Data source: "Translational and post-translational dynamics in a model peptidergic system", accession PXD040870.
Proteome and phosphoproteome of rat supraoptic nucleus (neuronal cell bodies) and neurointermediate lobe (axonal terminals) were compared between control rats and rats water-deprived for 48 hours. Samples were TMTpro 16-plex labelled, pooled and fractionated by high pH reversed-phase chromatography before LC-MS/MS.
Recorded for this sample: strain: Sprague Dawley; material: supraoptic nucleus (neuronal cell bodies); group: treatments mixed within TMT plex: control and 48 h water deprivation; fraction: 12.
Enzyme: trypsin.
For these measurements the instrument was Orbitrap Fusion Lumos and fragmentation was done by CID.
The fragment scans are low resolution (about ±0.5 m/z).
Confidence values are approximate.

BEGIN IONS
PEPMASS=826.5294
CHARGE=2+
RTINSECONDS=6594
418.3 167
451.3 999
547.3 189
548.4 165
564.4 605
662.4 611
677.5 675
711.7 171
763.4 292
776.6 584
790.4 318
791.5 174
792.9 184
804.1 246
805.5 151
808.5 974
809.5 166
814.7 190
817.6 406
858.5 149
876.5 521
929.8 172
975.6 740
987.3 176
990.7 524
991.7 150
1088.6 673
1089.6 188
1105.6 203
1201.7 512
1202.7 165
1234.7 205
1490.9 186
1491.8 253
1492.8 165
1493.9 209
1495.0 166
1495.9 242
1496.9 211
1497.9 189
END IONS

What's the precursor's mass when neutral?
It comes to 1651.044 Da, via (m/z − 1.00728) × 2.

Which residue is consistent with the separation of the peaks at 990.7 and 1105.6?
The separation is 114.9, consistent with aspartate (D) at residue mass 115.0.

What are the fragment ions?
y1+: 451.3
y2+: 564.4
y3+: 677.5
y4+: 776.6
y6+: 990.7
y7+: 1105.6
y8+: 1234.7
b1+: 418.3
b2+: 547.3
b3+: 662.4
b4+: 763.4
b5+: 876.5
b6+: 975.6
b7+: 1088.6
b8+: 1201.7
b5-H2O+: 858.5
prec-H2O++: 817.6
y6+ 13C: 991.7
b7+ 13C: 1089.6
b8+ 13C: 1202.7

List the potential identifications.
[TMTpro]-LEDTIVLIK[TMTpro] (0.99)